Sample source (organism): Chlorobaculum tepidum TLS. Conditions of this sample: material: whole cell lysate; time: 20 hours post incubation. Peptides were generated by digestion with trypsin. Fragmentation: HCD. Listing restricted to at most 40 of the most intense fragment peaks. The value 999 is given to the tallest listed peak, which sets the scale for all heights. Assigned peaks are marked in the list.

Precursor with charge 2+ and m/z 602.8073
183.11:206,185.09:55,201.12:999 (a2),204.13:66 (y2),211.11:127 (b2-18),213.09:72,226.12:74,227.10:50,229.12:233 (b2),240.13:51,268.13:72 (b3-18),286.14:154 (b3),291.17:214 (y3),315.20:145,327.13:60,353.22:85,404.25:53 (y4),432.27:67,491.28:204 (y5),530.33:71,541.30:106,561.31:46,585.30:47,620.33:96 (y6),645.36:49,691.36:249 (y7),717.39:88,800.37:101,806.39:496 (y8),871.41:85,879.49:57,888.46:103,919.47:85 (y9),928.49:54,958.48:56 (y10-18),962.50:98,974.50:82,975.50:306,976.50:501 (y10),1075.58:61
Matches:
1) EVGLDAESLSGK - very high
PTMs: none; Chemical formula: C50H85N13O21; Mass error: +1.5 ppm; Explained intensity: 62%; Taxon: Chlorobaculum tepidum; Measured neutral mass: 1203.600 Da